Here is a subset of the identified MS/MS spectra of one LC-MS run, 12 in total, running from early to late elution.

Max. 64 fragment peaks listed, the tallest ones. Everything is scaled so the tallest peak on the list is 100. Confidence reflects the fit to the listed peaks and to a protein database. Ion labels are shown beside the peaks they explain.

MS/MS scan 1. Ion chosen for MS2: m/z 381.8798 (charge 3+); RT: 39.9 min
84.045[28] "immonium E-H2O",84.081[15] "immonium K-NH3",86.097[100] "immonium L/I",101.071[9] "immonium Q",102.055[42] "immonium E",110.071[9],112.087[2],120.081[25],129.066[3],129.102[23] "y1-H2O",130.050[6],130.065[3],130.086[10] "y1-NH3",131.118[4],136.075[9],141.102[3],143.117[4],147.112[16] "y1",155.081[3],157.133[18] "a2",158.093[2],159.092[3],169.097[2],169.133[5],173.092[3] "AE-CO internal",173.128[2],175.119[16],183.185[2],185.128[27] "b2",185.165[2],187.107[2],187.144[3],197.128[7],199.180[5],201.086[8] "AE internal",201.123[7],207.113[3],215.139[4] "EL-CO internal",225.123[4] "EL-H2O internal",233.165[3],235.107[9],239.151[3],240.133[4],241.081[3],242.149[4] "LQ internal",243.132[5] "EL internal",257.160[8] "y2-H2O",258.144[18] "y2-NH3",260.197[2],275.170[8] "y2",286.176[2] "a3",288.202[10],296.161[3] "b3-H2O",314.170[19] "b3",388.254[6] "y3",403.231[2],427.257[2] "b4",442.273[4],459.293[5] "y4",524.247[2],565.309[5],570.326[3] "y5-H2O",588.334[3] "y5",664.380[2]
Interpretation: LAELEEALQK (high)

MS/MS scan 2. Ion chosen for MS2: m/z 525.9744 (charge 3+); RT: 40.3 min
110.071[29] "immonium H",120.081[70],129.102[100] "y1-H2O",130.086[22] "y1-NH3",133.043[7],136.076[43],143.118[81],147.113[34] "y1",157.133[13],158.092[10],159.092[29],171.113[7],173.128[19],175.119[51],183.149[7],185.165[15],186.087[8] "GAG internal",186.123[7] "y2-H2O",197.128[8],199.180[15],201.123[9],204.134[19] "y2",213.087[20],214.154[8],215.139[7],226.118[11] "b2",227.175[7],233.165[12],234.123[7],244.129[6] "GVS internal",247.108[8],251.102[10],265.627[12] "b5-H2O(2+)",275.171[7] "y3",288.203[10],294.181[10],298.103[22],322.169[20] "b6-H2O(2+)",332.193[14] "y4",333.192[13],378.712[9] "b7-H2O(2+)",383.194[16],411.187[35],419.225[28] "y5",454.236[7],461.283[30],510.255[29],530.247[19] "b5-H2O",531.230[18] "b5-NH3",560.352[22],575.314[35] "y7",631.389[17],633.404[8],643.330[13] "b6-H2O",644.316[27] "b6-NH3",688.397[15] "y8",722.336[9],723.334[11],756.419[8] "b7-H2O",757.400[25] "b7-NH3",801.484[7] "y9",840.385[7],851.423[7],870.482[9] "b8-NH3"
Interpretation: QPQGHLLLIGVSGAGK isolated at M+1 (fairly high)

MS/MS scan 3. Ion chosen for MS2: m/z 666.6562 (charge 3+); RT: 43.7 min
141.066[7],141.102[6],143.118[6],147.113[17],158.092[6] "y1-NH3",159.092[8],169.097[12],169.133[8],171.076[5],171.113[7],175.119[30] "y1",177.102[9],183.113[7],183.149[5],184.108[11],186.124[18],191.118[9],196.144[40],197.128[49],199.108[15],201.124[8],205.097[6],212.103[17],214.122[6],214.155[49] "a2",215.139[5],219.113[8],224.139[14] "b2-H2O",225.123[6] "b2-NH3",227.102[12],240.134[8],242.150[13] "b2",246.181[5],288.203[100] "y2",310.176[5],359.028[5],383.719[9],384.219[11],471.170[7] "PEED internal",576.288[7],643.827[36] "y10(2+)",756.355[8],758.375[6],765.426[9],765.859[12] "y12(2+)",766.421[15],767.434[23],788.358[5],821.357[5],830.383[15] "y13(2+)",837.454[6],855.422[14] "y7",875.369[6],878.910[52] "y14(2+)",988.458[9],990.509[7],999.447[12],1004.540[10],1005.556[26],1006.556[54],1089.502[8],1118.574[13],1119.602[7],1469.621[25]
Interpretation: QLPEEDFRQPPEEDLR (high)

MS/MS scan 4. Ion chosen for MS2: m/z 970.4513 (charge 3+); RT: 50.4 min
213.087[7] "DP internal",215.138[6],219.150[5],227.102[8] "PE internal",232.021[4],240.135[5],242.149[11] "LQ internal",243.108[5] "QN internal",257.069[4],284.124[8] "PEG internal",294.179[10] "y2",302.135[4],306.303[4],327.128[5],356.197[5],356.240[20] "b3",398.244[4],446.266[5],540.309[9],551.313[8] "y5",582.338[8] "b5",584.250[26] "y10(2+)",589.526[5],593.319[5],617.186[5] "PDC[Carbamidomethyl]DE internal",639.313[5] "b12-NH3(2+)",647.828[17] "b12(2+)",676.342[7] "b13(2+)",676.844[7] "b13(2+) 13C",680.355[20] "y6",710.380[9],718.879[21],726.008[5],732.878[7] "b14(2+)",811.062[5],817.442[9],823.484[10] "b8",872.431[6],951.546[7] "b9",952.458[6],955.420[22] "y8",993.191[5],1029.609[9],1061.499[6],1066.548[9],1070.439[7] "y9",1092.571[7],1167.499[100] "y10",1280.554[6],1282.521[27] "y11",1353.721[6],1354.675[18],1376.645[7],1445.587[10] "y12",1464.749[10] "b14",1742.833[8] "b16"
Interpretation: RAKPEGALQNNDGLYDPDC[Carbamidomethyl]DESGLFK (high)

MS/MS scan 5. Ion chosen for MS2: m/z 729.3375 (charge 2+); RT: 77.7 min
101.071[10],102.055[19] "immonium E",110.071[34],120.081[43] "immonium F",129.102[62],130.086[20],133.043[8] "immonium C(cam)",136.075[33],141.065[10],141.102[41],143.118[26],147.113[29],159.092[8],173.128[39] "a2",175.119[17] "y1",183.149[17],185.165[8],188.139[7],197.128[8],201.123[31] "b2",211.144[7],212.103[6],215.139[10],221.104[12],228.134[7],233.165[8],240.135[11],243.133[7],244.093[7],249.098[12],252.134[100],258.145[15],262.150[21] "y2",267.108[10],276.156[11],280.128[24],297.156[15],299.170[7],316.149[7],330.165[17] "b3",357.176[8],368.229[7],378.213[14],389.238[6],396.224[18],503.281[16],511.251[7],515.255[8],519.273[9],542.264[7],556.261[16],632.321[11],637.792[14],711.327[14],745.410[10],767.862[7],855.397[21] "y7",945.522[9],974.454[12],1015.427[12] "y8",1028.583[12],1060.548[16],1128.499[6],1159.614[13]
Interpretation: TVEIC[Carbamidomethyl]PFSFDSR (high)

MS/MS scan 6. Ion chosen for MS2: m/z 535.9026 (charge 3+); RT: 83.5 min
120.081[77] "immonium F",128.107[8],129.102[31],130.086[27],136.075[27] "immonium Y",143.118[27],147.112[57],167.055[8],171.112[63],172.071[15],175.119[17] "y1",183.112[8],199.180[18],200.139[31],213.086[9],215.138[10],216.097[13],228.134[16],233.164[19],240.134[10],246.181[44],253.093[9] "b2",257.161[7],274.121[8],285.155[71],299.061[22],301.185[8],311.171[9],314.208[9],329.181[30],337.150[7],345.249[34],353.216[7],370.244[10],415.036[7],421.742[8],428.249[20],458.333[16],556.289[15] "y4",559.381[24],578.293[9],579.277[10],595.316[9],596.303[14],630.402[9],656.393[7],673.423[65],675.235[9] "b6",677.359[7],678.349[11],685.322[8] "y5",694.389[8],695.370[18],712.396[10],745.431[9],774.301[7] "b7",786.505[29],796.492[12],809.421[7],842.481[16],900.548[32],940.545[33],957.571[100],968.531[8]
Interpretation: DHGYSDVFEAYFR (fairly high)

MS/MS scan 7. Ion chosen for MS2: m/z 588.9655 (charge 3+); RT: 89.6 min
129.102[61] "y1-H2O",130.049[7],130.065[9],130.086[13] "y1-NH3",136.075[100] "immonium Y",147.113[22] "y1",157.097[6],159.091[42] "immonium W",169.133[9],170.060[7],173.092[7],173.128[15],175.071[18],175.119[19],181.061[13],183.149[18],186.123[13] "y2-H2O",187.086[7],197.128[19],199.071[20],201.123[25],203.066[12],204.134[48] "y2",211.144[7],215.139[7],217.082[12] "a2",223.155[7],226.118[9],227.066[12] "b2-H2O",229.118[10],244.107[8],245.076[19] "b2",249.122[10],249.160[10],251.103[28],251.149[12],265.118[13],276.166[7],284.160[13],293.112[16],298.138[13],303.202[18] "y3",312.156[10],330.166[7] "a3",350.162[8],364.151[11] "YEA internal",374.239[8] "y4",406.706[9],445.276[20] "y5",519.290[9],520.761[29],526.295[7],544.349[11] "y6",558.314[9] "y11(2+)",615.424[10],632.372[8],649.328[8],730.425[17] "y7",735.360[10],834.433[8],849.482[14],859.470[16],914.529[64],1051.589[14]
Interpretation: EDLYEAADKWVAAVGK (high)

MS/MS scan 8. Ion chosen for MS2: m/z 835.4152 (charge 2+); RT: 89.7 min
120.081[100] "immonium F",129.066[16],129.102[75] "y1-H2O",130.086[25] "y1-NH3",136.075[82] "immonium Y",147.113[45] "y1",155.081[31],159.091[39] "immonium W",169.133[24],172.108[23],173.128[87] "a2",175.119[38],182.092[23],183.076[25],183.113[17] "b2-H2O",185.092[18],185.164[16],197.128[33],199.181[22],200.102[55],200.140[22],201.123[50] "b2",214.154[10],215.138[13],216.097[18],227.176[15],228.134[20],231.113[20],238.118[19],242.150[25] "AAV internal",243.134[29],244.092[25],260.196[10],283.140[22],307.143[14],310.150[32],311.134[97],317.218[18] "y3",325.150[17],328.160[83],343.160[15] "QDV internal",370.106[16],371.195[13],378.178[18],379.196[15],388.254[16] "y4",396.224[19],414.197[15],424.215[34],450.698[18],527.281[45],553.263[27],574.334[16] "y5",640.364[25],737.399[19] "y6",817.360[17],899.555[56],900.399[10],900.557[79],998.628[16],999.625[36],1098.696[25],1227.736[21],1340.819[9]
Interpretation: SLQFDQDVYWAAVK (fairly high)

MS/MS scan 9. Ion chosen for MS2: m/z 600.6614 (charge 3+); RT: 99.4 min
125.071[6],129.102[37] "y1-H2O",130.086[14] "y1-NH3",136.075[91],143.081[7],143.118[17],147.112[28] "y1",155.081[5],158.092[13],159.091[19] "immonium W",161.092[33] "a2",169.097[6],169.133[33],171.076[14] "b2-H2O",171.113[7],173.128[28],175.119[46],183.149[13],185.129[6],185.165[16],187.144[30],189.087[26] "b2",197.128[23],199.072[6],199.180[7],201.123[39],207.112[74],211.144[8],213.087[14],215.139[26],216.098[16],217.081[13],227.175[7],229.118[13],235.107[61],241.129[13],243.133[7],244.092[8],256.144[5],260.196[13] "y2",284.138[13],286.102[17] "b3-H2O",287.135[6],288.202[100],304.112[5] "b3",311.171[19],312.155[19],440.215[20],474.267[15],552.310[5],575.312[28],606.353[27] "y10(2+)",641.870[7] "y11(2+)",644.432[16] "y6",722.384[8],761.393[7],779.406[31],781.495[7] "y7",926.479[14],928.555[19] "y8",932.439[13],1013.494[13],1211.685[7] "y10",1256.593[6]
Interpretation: TSDTIAPWFHGILTLK (high)
Probable second peptide in the scan: AYLPVNESFGFTADLR (3+), giving 175.119: y1, 235.107: b2, 288.202: y2, 474.267: y4, 575.312: y5, 722.384: y6, 779.406: y7, 1256.593: y11

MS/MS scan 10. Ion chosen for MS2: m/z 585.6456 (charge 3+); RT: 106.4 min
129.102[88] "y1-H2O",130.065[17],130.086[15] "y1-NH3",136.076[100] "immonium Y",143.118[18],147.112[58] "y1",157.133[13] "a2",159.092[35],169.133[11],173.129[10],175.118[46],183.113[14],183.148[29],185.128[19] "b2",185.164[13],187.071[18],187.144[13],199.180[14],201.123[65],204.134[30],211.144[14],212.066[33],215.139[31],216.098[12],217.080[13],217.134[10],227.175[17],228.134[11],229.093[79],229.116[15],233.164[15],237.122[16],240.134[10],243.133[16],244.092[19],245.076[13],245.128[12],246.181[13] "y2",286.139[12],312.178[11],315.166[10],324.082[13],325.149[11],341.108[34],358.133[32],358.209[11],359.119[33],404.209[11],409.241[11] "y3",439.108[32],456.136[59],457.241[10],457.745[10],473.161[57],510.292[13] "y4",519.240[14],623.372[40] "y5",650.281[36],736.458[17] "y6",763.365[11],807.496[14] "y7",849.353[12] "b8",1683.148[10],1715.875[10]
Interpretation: IAFTDADDVAILTYVK (high)
Probable second peptide in the scan: VGEVTYVELLMDAEGK (3+), giving 204.134: y2, 286.139: b3, 519.240: y5, 650.281: y6, 763.365: y7

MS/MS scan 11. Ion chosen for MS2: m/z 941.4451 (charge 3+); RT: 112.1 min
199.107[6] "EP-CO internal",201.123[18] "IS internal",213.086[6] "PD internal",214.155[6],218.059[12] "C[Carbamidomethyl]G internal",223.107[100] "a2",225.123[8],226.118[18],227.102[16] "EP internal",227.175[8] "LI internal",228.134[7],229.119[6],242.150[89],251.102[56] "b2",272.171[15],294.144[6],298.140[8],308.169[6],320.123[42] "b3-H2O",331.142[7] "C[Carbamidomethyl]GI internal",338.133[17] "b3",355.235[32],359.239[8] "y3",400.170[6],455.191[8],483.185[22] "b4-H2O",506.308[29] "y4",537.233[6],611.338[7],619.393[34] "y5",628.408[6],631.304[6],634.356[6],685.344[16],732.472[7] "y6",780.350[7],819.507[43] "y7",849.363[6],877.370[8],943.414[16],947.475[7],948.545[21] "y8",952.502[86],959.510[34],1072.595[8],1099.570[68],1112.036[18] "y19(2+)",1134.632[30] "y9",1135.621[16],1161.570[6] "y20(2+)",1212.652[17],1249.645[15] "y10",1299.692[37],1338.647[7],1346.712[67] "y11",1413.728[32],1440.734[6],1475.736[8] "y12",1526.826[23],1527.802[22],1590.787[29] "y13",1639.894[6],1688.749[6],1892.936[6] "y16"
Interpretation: SYSYVC[Carbamidomethyl]GISSKDEPDWESLIFLAR (high)
Probable second peptide in the scan: LQILNSIFPGIGC[Carbamidomethyl]PVPR (2+), giving 242.150: b2, 272.171: y2, 355.235: b3, 685.344: y6, 952.502: y9, 1099.570: y10, 1212.652: y11, 1299.692: y12, 1413.728: y13, 1639.894: y15

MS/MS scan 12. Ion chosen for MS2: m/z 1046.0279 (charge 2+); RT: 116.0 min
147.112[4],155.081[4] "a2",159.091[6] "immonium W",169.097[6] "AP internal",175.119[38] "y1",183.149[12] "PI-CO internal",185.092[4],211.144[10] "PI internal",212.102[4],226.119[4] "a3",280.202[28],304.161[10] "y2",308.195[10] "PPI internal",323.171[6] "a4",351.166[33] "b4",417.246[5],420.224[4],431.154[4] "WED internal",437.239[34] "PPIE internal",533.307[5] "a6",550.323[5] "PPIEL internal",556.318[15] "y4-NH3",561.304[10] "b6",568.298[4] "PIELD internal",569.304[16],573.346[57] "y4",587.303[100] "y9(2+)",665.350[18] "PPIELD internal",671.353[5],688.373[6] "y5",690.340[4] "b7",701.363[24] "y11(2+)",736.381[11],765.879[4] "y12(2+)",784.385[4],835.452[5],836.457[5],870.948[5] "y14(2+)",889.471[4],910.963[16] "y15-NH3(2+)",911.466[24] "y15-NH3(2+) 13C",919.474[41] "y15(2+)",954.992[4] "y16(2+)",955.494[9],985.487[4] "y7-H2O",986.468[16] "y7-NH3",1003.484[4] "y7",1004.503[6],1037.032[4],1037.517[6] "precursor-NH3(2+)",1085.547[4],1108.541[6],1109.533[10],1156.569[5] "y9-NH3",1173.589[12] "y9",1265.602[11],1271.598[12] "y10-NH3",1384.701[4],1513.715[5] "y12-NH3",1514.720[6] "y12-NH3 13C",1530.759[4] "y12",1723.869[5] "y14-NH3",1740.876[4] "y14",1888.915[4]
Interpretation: [Gln->pyro-Glu]-QAAPPIELDAVWEDIRER (high)

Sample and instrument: Sample source (organism): Homo sapiens. Experimental condition: strain: VM-CUB-1; material: cultured cells; genotype: empty vector control; health: urothelial carcinoma; medium: DMEM GlutaMAX with 10% fetal calf serum. Digestion was done with trypsin. Spectra were acquired by HCD fragmentation; the instrument was Q Exactive.